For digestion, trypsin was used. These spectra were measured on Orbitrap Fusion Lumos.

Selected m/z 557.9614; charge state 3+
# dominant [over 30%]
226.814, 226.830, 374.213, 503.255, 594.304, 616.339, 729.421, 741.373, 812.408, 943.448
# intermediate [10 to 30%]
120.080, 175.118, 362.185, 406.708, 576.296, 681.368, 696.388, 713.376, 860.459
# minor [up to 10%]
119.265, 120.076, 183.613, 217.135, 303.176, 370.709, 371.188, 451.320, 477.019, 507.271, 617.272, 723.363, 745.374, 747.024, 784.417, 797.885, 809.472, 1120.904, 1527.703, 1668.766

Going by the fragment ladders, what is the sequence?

The precursor m/z of 557.9614 at charge 3+ translates to a neutral mass of 1670.862 Da.

The y-ion series, read from the C-terminus, with a start of 19.018 (water plus a proton):
y1 175.118: +156.100 = R
y2 303.176: +128.058 = Q
y3 374.213: +71.037 = A
y4 503.255: +129.042 = E
y5 616.339: +113.084 = L/I
y6 729.421: +113.082 = L/I
y7 860.459: +131.038 = M
From the end of the y ladder to the whole peptide (MH+): 811.41 = residues left unassigned

We read the b series from the N-terminus, starting from a proton (1.007):
b2 507.271: +506.264 = a gap that fits D + S, after taking off the terminal +304.21 (order open)
b3 594.304: +87.033 = S
b4 741.373: +147.069 = F
b5 812.408: +71.035 = A
b6 943.448: +131.040 = M

The steps fix [gap 506.264]SFAMLLEAQR, where a mass stands for residues that they leave open. I and L are not distinguished.

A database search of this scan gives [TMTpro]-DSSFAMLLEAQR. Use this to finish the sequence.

506.264 Da is [TMTpro]-DS, whose residues add up to 506.266.
Peptide mass: 1670.862 Da (calculated).

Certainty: almost certain, 99%
What each peak is:
b(5): 812.408
y(5): 616.339
b(4): 741.373
y(4): 503.255
y(6): 729.421
b(3): 594.304
b(6): 943.448
y(3): 374.213
y(7): 860.459
b(3)-18: 576.296
F immonium: 120.080
y(1): 175.118
a(4): 713.376
a(5): 784.417
b(4)-18: 723.363
b(2): 507.271
y(2): 303.176